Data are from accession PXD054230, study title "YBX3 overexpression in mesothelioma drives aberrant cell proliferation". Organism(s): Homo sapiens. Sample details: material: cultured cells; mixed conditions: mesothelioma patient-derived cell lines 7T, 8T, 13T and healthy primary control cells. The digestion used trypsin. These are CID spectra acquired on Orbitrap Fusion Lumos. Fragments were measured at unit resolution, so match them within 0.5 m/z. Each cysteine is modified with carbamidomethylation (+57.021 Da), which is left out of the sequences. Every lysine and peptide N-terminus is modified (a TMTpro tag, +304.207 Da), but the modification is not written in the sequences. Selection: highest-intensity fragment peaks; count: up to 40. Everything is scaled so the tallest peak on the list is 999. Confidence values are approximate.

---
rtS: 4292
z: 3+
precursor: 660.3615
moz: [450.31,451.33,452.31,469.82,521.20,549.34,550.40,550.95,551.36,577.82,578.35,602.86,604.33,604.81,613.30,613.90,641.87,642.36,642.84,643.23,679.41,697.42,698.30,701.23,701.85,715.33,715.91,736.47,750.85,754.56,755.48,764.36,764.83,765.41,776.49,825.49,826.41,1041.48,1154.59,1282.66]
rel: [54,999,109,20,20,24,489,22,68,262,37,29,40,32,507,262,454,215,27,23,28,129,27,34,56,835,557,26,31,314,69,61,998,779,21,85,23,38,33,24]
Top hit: YGDSGEQIAGFVK
Assignment confidence: high
Modifications: only the fixed ones | Molecular formula: C77[13C]14H141N17[15N]4O27 | Calculated monoisotopic mass: 1978.0657 Da | Precursor error: -1.5 ppm | Explained intensity: 70% | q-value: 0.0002 | Protein match: Lysosomal protective protein (CTSA, P10619) | Residues: 430-442 | Neutral mass: 1978.063 Da
Matched peaks: 451.33 is y(1), 452.31 is y(1) M+1, 550.40 is y(2), 577.82 is b(8)^2, 604.33 is b(9)-H2O^2, 613.30 is b(9)^2, 641.87 is b(10)^2, 679.41 is y(3)-H2O, 697.42 is y(3), 698.30 is y(3) M+1, 715.33 is b(11)^2, 736.47 is y(4)-H2O, 754.56 is y(4), 755.48 is y(4) M+1, 764.83 is b(12)^2, 825.49 is y(5), 826.41 is y(5) M+1, 1041.48 is b(7), 1154.59 is b(8), 1282.66 is b(10)